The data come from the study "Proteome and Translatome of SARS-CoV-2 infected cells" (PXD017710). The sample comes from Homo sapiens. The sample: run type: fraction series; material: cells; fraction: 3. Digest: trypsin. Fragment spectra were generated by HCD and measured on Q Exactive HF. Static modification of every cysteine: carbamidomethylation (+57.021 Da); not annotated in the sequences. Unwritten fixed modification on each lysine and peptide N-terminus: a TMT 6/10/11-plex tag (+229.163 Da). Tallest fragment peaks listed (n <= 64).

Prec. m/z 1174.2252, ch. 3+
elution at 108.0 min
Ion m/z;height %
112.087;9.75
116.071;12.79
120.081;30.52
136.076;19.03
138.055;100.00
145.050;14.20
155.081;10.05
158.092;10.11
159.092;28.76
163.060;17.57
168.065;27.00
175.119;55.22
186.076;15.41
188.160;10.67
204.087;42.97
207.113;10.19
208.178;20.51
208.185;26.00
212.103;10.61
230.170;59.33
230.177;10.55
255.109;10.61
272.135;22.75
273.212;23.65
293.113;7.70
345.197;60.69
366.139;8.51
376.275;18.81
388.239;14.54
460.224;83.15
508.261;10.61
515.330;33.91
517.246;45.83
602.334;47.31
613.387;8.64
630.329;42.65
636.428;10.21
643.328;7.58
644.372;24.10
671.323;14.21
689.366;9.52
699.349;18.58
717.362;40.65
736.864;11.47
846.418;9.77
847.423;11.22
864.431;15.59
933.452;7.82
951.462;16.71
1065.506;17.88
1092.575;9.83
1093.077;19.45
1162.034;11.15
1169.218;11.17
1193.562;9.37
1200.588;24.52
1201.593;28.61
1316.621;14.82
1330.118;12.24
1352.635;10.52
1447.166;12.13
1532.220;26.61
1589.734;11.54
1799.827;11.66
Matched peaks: y1+ +R = 175.119, y4+ +LLN = 515.330, y5+ +E = 644.372, y9+ = 1200.588, b1+ +D = 345.197, b2+ +D = 460.224, b3+ +G = 517.246, b4+ +I = 630.329, b5+ +S = 717.362, b6+ +F = 864.431, b7+ +S = 951.462, b8+ +N = 1065.506, b9+ +Q = 1193.562, y1-NH3+ = 158.092, y2-NH3+ = 272.135, b5-H2O+ = 699.349, b6-H2O+ = 846.418, b7-H2O+ = 933.452, a4+ = 602.334, a5+ = 689.366, GP internal = 155.081, YE internal = 293.113, imm(R-NH3) = 112.087, imm(F) = 120.081, imm(Y) = 136.076, imm(W) = 159.092, whole tag = 230.170, y9+ isotope = 1201.593
Rank 1: DDGISFSNQTGPAWAGSERDYTYEELLNR - 0.90
PTMs: only the fixed ones; Molecular formula: C150[13C]4H227N40[15N]O54; Monoisotopic mass: 3519.6382 Da; Share of listed intensity explained: 56%; Order taken from the database: T10-D20, Y21-E24, L26-N28